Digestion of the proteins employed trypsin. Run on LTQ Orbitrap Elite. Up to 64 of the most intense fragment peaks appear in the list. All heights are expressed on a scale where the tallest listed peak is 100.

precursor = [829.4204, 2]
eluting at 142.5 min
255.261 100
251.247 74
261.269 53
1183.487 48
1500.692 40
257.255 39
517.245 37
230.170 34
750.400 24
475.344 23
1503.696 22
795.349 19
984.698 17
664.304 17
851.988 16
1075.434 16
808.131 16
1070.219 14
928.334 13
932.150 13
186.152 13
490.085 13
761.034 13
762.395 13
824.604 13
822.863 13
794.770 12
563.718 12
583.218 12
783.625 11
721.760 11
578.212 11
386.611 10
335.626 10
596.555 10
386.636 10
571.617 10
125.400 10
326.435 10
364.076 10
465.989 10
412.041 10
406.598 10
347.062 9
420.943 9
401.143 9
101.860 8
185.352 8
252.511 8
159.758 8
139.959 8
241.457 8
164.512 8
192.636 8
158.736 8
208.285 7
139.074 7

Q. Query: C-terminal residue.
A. That is lysine (K).

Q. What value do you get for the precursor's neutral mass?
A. 1656.826 Da = 2 × (m/z − 1.00728).

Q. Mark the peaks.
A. 475.344 y2; 750.400 y4; 517.245 b3; 664.304 b4; 795.349 b5; 1183.487 b8; 230.170 intact tag

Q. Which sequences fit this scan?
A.
1. [+229.1629]-DGDFMLC[+57.0215]DVK[+229.1629]	confident, 99%

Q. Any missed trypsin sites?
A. None present.

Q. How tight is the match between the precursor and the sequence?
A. Calculation gives m/z 829.4201, hence an error of +0.3 ppm.

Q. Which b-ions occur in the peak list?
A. b3, b4, b5 and b8.